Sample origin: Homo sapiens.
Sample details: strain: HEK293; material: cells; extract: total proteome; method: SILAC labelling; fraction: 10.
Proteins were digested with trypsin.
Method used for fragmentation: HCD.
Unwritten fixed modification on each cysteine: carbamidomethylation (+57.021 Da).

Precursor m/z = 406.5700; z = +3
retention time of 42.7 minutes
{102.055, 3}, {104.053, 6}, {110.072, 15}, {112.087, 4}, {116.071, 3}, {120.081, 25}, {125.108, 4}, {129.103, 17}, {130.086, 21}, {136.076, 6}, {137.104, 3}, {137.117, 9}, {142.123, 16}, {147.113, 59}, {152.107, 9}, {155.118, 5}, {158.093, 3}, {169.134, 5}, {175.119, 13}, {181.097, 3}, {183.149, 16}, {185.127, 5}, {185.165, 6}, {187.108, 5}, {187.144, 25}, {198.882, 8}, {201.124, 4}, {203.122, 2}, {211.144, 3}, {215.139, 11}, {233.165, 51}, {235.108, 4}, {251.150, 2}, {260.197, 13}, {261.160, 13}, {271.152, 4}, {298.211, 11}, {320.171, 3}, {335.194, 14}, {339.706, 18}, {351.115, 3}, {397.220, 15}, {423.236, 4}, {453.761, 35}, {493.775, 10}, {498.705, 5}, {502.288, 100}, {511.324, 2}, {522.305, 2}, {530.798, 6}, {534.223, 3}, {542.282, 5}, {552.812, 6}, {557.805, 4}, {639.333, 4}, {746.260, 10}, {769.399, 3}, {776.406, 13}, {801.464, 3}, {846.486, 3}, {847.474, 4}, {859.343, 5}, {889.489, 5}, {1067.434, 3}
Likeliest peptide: LTPIDRVFTR
Posterior probability: 99%
Elemental formula: C55H92N16O15
Protein: DNA mismatch repair protein Msh6 (MSH6, P52701)
Taxon: Homo sapiens
Fragment annotation: R-17 immonium (112.087) | F immonium (120.081) | y1-17 (158.093) | y1 (175.119) | int PI-28 (183.149) | a2 (187.144) | int PI (211.144) | b2 (215.139) | y8(3+) (335.194) | y5(2+) (339.706) | y6(2+) (397.220) | y3 (423.236) | y7(2+) (453.761) | y8-17(2+) (493.775) | y8(2+) (502.288) | y4 (522.305) | y9(2+) (552.812) | y6-17 (776.406) | y7-17 (889.489)